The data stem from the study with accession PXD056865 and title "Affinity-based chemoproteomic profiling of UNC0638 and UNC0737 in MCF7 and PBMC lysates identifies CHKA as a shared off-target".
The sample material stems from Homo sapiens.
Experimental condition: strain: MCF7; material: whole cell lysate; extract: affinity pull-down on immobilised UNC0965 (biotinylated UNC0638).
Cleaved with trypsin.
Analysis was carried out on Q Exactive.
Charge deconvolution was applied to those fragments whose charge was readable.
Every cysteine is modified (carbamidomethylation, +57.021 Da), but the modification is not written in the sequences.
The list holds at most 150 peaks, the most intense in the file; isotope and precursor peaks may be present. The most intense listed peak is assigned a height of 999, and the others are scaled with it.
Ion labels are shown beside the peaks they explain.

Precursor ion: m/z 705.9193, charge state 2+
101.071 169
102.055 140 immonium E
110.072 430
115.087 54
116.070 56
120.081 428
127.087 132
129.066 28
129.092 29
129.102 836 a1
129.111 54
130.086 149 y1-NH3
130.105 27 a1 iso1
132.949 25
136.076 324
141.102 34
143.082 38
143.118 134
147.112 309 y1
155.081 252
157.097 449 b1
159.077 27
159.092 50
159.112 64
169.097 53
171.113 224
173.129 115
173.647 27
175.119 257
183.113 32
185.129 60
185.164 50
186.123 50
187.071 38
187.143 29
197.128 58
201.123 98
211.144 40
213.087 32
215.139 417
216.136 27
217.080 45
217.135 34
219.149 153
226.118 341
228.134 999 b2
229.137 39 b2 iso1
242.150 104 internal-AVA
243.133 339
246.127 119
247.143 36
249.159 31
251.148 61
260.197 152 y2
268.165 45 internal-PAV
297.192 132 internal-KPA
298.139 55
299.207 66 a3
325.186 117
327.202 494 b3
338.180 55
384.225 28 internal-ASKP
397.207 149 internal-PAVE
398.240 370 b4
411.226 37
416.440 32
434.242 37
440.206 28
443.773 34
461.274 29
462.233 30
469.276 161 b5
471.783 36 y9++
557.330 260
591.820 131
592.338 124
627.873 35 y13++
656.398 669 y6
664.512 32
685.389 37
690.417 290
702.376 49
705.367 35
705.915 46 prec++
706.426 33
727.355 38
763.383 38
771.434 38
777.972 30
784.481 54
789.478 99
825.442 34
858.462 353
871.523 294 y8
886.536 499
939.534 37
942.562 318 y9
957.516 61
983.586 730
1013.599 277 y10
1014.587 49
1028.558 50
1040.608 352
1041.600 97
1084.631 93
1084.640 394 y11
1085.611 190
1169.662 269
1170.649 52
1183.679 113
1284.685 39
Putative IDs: {"[+43.0058]-IAVAAASKPAVEIK": "90%"}
Modifications: carbamylation on the N-terminus
Monoisotopic mass: 1409.8242 Da
Precursor mass error: -0.1 ppm
Bonds covered: 9 of 13
Protein match: Cellular retinoic acid-binding protein 2 (CRABP2, P29373)
Location: 32-45
Neutral mass: 1409.824 Da